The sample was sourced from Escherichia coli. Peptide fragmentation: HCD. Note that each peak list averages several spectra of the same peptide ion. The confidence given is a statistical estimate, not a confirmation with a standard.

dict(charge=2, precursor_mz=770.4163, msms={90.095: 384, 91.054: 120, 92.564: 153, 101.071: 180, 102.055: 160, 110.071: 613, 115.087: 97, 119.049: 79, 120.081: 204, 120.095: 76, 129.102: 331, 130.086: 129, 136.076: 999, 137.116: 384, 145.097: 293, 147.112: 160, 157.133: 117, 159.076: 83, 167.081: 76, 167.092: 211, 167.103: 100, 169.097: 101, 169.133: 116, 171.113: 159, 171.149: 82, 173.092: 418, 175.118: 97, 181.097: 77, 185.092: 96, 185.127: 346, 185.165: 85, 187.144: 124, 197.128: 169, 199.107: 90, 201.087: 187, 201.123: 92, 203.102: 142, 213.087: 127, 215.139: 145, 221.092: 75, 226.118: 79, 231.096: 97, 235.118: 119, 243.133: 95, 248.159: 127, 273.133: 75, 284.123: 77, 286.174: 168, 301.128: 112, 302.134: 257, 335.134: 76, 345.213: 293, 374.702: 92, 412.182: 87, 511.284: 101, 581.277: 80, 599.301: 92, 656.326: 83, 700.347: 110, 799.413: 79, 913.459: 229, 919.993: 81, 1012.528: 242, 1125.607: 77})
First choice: TAELLVNVTPSETR[+10.0083]
Estimated probability: 99%
Mods: a heavy SILAC label on R14; Explained intensity: 24%; Backbone bonds with an ion: 10 of 13; Taxon: Escherichia coli
Explained peaks: 102.055 = imm(E) | 145.097 = a2 | 173.092 = b2 | 185.127 = y1 | 284.123 = b3-H2O | 286.174 = y2 | 302.134 = b3 | 599.301 = y5 | 700.347 = y6 | 799.413 = y7 | 913.459 = y8 | 1012.528 = y9 | 1125.607 = b11